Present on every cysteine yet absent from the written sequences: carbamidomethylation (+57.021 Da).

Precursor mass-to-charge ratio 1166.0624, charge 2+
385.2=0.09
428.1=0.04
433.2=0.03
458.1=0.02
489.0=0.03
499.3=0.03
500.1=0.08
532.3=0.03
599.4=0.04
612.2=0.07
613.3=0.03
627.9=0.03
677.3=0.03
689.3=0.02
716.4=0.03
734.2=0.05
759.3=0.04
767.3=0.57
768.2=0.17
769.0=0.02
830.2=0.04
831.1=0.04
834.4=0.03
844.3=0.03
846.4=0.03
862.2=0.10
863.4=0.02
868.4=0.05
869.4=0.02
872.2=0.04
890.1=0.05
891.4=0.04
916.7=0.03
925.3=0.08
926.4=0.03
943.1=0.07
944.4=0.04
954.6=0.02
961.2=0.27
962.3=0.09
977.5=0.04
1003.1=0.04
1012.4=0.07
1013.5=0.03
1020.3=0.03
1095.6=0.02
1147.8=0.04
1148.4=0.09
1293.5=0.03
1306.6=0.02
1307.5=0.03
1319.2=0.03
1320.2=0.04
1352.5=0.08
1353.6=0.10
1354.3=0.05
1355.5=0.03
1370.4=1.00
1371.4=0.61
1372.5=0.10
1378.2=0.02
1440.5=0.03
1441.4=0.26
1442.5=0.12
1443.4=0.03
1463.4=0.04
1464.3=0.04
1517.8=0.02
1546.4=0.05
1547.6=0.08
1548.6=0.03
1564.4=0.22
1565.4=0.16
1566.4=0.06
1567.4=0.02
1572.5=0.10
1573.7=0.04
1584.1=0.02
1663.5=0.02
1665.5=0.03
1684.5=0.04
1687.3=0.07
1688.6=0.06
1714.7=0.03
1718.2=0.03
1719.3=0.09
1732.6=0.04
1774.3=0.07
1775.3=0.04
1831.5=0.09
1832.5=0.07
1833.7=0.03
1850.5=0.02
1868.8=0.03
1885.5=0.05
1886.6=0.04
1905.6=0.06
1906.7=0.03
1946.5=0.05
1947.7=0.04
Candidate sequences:
  VQVVMSDMAPNM[Oxidation]SGTPAVDIPR (prob. 99%)
Elemental formula: C97H163N27O33S3
Intensity explained: 67%
Backbone bonds with an ion: 11 of 21
From protein: Ribosomal RNA large subunit methyltransferase E (rlmE, P0C0R8)
Position in protein: 118-139
Taxon: Escherichia coli
Observed mass: 2330.110 Da
Peaks accounted for:
y3 385.2
y4 500.1
y7 767.3
y8 868.4
y9 925.3
y10 1012.4
y13 1370.4
y14 1441.4
y15 1572.5
y18 1905.6
b8 890.1
b9 961.2
b12 1319.2
b14 1463.4
b15 1564.4
b17 1732.6
b18 1831.5
b19 1946.5
y13-H2O 1352.5
b8-H2O 872.2
b9-H2O 943.1
b15-H2O 1546.4
b17-H2O 1714.7
a8 862.2
y7 13C 768.2
y8 13C 869.4
y9 13C 926.4
b9 13C 962.3
y10 13C 1013.5
y13 13C 1371.4
y14 13C 1442.5
b14 13C 1464.3
b15 13C 1565.4
y15 13C 1573.7
b18 13C 1832.5
y18 13C 1906.7

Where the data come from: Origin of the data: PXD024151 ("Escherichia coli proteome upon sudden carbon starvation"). Species: Escherichia coli. Experimental condition: material: cells. The peptides come from proteins digested with trypsin. Which instrument and fragmentation? LTQ Orbitrap Elite and CID. Fragment tolerance: 0.5 m/z.